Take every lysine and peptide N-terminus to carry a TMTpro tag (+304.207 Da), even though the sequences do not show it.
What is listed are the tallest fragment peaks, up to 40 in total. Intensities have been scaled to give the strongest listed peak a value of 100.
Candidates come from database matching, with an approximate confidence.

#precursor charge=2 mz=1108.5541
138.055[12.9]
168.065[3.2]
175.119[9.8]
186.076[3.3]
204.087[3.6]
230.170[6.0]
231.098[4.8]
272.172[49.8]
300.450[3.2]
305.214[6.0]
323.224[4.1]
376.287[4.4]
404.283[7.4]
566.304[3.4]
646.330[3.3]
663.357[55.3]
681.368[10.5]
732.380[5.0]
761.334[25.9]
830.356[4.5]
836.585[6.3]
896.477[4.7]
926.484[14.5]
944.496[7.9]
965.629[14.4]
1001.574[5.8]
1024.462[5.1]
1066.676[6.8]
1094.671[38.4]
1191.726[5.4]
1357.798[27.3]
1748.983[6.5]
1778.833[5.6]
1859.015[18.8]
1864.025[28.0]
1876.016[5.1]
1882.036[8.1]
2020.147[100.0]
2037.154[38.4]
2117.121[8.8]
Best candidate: VKEEPPS(+79.97)PPQS(+79.97)PR
Reliability: 99%
PTMs: phosphorylation on S7 and phosphorylation on S11 | Elemental formula: C79[13C]14H154N20[15N]4O33P2 | Calculated monoisotopic mass: 2215.0936 Da | Precursor error: +0.0 ppm | Intensity explained: 46% | Bond coverage: 8 of 12 | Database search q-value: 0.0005 | Organism: Homo sapiens | Order not shown by the fragments: P6-S7, P8-S11
Annotation: 175.119 [y1]; 272.172 [y2]; 305.214 [intact tag]; 376.287 [a1]; 404.283 [b1]; 566.304 [y5-H3PO4]; 663.357 [y6-H3PO4]; 761.334 [y6]; 830.356 [y7-H3PO4]; 836.585 [b2]; 965.629 [b3]; 1024.462 [y9-H3PO4]; 1066.676 [a4]; 1094.671 [b4]; 1191.726 [b5]; 1357.798 [b7-H3PO4]

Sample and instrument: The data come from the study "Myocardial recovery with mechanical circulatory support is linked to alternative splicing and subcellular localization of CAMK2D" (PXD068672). This one is from Homo sapiens. The sample: material: left ventricular myocardium. Proteolysis was carried out with trypsin. Instrument = Q Exactive HF-X. Fragment m/z values are singly charged equivalents where a charge could be assigned, and as recorded otherwise.